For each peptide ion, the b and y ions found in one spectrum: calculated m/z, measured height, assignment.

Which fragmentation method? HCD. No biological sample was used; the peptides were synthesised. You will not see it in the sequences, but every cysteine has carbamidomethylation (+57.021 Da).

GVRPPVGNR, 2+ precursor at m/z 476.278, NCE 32
> 157.097 (8.00%) = b2
> 175.119 (26.00%) = y1
> 254.156 (2.00%) = b5(2+)
> 313.198 (47.00%) = b3
> 320.182 (28.00%) = y6(2+)
> 398.233 (5.00%) = y7(2+)
> 445.252 (2.00%) = y4
> 542.305 (10.00%) = y5
> 606.372 (8.00%) = b6
> 639.357 (100.00%) = y6
> 663.394 (6.00%) = b7
> 777.437 (15.00%) = b8
> 795.458 (10.00%) = y7

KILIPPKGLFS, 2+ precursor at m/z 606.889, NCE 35
> 106.050 (1.00%) = y1
> 242.186 (5.00%) = b2
> 253.118 (5.00%) = y2
> 355.270 (9.00%) = b3
> 373.216 (2.00%) = y7(2+)
> 468.354 (12.00%) = b4
> 551.319 (2.00%) = y5
> 648.372 (8.00%) = y6
> 745.424 (100.00%) = y7
> 858.508 (6.00%) = y8
> 960.660 (1.00%) = b9
> 971.592 (3.00%) = y9
> 1084.677 (1.00%) = y10

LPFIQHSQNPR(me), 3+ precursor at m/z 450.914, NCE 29
> 189.135 (6.85%) = y1
> 211.144 (6.85%) = b2
> 286.187 (12.33%) = y2
> 358.213 (8.22%) = b3
> 376.694 (24.67%) = y6(2+)
> 400.230 (16.44%) = y3
> 440.723 (10.96%) = y7(2+)
> 497.265 (41.10%) = y8(2+)
> 528.289 (16.44%) = y4
> 570.799 (100.00%) = y9(2+)
> 615.321 (41.10%) = y5
> 619.325 (64.38%) = y10(2+)
> 752.380 (38.36%) = y6
> 880.438 (19.18%) = y7
> 993.522 (5.48%) = y8